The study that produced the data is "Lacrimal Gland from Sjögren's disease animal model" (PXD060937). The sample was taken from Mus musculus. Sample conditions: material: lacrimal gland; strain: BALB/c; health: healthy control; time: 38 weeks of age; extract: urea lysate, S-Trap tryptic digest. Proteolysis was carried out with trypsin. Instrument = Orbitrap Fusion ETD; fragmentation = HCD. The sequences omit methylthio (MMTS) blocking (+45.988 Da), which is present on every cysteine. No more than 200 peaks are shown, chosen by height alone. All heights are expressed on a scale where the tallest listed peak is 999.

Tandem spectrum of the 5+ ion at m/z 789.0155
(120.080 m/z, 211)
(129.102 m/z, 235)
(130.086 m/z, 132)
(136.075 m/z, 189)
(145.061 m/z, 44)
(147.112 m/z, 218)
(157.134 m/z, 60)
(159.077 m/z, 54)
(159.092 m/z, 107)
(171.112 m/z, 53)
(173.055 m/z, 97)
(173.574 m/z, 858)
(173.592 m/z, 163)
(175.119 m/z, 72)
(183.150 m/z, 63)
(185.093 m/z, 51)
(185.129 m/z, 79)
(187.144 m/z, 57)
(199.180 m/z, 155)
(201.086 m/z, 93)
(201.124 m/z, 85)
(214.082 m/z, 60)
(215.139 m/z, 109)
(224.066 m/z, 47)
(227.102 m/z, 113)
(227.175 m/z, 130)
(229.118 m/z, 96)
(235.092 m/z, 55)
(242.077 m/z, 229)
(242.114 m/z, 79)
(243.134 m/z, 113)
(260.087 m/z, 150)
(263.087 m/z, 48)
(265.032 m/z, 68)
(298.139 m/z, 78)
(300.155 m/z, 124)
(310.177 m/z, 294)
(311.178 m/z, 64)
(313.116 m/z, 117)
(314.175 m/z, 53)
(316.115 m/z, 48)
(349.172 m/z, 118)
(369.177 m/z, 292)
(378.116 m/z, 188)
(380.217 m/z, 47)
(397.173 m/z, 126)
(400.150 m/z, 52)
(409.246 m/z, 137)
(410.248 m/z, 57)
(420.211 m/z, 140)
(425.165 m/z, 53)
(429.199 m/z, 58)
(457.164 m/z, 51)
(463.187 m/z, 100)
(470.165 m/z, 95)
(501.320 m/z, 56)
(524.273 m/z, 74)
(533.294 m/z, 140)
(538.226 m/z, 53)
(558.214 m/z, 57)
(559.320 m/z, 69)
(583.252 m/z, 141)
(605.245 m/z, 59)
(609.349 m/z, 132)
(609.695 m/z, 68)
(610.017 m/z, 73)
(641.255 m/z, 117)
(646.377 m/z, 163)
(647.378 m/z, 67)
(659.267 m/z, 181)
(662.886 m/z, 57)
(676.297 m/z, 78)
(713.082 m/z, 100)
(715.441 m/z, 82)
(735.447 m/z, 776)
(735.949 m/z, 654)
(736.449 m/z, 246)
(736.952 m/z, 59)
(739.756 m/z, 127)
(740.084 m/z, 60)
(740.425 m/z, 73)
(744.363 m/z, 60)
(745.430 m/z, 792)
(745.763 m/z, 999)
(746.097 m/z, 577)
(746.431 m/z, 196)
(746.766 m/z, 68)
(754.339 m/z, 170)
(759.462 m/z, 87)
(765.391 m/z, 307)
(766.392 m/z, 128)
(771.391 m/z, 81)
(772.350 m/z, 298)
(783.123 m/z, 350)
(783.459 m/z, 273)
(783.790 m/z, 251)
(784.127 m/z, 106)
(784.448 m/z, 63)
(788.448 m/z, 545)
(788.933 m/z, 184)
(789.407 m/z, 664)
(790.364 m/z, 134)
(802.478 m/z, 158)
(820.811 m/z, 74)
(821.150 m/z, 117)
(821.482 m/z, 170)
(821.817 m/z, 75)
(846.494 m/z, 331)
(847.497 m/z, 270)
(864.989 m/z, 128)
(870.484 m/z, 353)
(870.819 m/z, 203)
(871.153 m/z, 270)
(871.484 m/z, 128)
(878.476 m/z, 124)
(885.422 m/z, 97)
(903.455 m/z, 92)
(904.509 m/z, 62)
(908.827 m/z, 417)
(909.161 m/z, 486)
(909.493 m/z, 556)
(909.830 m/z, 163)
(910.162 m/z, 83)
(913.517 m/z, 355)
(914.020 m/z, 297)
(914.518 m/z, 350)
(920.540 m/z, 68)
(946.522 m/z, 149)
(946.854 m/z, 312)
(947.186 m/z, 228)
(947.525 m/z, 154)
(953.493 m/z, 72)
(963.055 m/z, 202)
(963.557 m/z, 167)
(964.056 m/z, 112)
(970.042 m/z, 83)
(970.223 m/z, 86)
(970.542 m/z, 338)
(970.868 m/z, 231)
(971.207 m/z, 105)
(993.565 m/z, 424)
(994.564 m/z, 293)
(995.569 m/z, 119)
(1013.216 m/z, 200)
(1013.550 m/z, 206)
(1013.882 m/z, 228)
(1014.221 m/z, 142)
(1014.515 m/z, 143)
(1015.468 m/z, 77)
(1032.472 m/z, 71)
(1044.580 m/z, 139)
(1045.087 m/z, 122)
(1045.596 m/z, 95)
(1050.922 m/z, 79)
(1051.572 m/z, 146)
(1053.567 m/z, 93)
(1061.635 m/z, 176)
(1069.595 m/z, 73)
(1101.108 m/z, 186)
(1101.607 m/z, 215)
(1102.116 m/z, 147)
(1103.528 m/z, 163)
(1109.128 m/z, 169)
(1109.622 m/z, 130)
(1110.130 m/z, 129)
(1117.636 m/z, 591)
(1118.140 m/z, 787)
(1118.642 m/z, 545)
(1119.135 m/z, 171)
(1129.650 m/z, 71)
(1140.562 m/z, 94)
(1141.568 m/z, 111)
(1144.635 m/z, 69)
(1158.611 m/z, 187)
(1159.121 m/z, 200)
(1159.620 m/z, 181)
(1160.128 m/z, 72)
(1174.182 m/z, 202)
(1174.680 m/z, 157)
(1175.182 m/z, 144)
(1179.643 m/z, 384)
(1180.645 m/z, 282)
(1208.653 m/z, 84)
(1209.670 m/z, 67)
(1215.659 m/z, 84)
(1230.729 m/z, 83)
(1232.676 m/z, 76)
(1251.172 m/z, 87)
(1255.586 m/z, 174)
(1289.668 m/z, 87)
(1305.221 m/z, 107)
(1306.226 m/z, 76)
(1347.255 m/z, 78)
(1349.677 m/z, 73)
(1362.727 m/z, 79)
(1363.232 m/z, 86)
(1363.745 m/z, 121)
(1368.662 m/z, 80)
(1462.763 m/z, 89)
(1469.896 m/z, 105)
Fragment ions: 147.112 -> y1 +K | 310.177 -> y2 +Y | 409.246 -> y3 +V | 524.273 -> y4 +D | 1469.896 -> y12 | 735.447 -> y12²⁺ | 713.082 -> y18³⁺ | 1117.636 -> y19²⁺ +P | 745.430 -> y19³⁺ | 1174.182 -> y20²⁺ +L | 783.123 -> y20³⁺ | 1230.729 -> y21²⁺ +I | 820.811 -> y21³⁺ | 1305.221 -> y22²⁺ +C | 870.484 -> y22³⁺ | 1362.727 -> y23²⁺ +D | 908.827 -> y23³⁺ | 946.522 -> y24³⁺ +L | 1013.216 -> y26³⁺ +EA | 1050.922 -> y27³⁺ +L | 173.055 -> b2 +DG | 260.087 -> b3 +S | 903.455 -> b10 | 1032.472 -> b11 +E | 1103.528 -> b12 +A | 129.102 -> y1-H2O | 130.086 -> y1-NH3 | 662.886 -> y11-NH3²⁺ | 784.448 -> y13-NH3²⁺ | 1109.128 -> y19-NH3²⁺ | 242.077 -> b3-H2O | 313.116 -> b4-H2O | 400.150 -> b5-H2O | 457.164 -> b6-H2O | 558.214 -> b7-H2O | 659.267 -> b8-H2O | 772.350 -> b9-H2O | 885.422 -> b10-H2O | 145.061 -> a2 | 157.134 -> internal-AL-CO | 159.077 -> internal-SA | 185.129 -> internal-AL | 187.144 -> internal-TL-CO | 199.180 -> internal-LL-CO | 201.086 -> internal-EA | 201.124 -> internal-LD-CO | 215.139 -> internal-TL | 227.175 -> internal-LL | 229.118 -> internal-LD | 235.092 -> internal-CI-CO | 243.134 -> internal-LE | 263.087 -> internal-CI | 265.032 -> internal-DC | 300.155 -> internal-ALD | 378.116 -> internal-LDC | 429.199 -> internal-EALD | 136.075 -> imm(Y) | 311.178 -> y2 iso1 | 410.248 -> y3 iso1 | 735.949 -> y12²⁺ iso1 | 736.449 -> y12²⁺ iso2 | 736.952 -> y12²⁺ iso3 | 745.763 -> y19³⁺ iso1 | 746.097 -> y19³⁺ iso2 | 746.431 -> y19³⁺ iso3 | 783.459 -> y20³⁺ iso1 | 783.790 -> y20³⁺ iso2 | 784.127 -> y20³⁺ iso3 | 821.150 -> y21³⁺ iso1 | 821.482 -> y21³⁺ iso2 | 821.817 -> y21³⁺ iso3 | 870.819 -> y22³⁺ iso1 | 871.153 -> y22³⁺ iso2 | 871.484 -> y22³⁺ iso3 | 909.161 -> y23³⁺ iso1 | 909.493 -> y23³⁺ iso2 | 909.830 -> y23³⁺ iso3 | 946.854 -> y24³⁺ iso1 | 947.186 -> y24³⁺ iso2 | 947.525 -> y24³⁺ iso3 | 1013.550 -> y26³⁺ iso1 | 1013.882 -> y26³⁺ iso2 | 1014.221 -> y26³⁺ iso3 | 1109.622 -> y19-NH3²⁺ iso1 | 1110.130 -> y19-NH3²⁺ iso2 | 1118.140 -> y19²⁺ iso1 | 1118.642 -> y19²⁺ iso2 | 1119.135 -> y19²⁺ iso3 | 1174.680 -> y20²⁺ iso1 | 1175.182 -> y20²⁺ iso2 | 1363.232 -> y23²⁺ iso1 | 1363.745 -> y23²⁺ iso2
Interpretation: DGSASGTTLLEALDCILPPTRPTDKPLRLPLQDVYK via the M+1 peak
Certainty: strong
Theoretical neutral mass: 3939.0486 Da
Bond coverage: 17 of 35
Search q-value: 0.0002
Species: Mus musculus
Stretches of unproven order: D1-G2, A4-L9, P19-D24, K25-Q32